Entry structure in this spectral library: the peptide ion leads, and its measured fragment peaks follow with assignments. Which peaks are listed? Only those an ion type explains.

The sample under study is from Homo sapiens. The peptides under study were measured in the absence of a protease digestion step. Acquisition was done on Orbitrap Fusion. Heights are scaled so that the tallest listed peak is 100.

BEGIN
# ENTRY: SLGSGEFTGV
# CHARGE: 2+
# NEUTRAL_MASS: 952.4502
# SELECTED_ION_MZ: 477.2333
	86.096 <94> [L/I immonium]
	118.086 <58> [y1]
	120.081 <46> [F immonium]
	173.129 <100> [a2]
	175.108 <93> [y2]
	201.124 <32> [b2]
	276.156 <20> [y3]
	513.232 <17> [b6-H2O]
	531.242 <22> [b6]
	660.300 <24> [b7-H2O]
	678.309 <21> [b7]
	753.341 <31> [y8]
	761.347 <33> [b8-H2O]
	779.357 <45> [b8]
	818.367 <57> [b9-H2O]
	836.379 <47> [b9]
END
ID confidence: secure

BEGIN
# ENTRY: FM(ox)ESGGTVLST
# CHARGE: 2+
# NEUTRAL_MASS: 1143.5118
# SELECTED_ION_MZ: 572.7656
	86.096 <57> [L/I immonium]
	102.055 <6> [y1-H2O]
	120.066 <26> [y1]
	120.081 <17> [F immonium]
	173.129 <8> [internal TV-CO]
	189.087 <31> [y2-H2O]
	201.124 <14> [internal TV]
	207.098 <53> [y2]
	231.113 <5> [b2-CH4SO]
	259.075 <4> [internal M(ox)E-H2O]
	277.086 <10> [internal M(ox)E]
	295.112 <16> [b2]
	302.172 <5> [y3-H2O]
	320.182 <7> [y3]
	364.119 <4> [internal M(ox)ES]
	424.155 <9> [b3]
	511.188 <5> [b4]
	708.267 <28> [b7-H2O]
	726.278 <20> [b7]
	761.345 <7> [b8-CH4SO]
	797.348 <4> [a8]
	807.335 <35> [b8-H2O]
	825.345 <70> [b8]
	920.418 <33> [b9-H2O]
	938.428 <100> [b9]
	1007.450 <6> [b10-H2O]
	1025.459 <77> [b10]
	1144.518 <45> [p]
END
ID confidence: secure

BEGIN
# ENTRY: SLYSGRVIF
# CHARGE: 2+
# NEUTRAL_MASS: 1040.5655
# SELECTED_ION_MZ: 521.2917
	86.096 <26> [L/I immonium]
	120.081 <6> [F immonium]
	136.076 <24> [Y immonium]
	166.086 <8> [y1]
	173.129 <39> [a2]
	201.123 <16> [b2]
	279.170 <2> [y2]
	301.162 <1> [internal SGR]
	364.187 <3> [b3]
	451.219 <1> [b4]
	464.226 <4> [internal YSGR]
	512.280 <1> [p-H2O^2+]
	591.363 <11> [y5]
	664.340 <3> [b6]
	678.392 <38> [y6]
	735.414 <2> [a7]
	763.410 <10> [b7]
	823.452 <2> [y7-H2O]
	841.456 <100> [y7]
	876.494 <24> [b8]
	1041.573 <34> [p]
END
ID confidence: secure

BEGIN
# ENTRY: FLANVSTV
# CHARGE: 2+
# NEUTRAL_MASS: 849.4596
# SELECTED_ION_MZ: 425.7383
	74.060 <37> [T immonium]
	86.096 <44> [L/I immonium]
	87.055 <4> [N immonium]
	118.086 <72> [y1]
	120.080 <100> [F immonium]
	157.133 <3> [internal LA-CO]
	161.092 <4> [internal ST-CO]
	171.076 <3> [internal ST-H2O]
	185.128 <6> [internal LA]
	186.087 <31> [internal AN]
	189.087 <12> [internal ST]
	201.123 <11> [y2-H2O]
	214.118 <5> [internal NV]
	219.134 <47> [y2]
	233.165 <64> [a2]
	261.160 <43> [b2]
	285.156 <12> [internal ANV]
	288.155 <5> [y3-H2O]
	299.172 <11> [internal LAN]
	306.166 <11> [y3]
	332.197 <10> [b3]
	398.240 <5> [internal LANV]
	429.213 <3> [b4-NH3]
	446.240 <19> [b4]
	517.314 <8> [a5]
	528.283 <11> [b5-NH3]
	545.309 <27> [b5]
	590.315 <3> [y6]
	614.330 <30> [b6-H2O]
	615.319 <10> [b6-NH3]
	632.341 <14> [b6]
	715.377 <41> [b7-H2O]
	716.368 <20> [b7-NH3]
	733.388 <20> [b7]
END
ID confidence: secure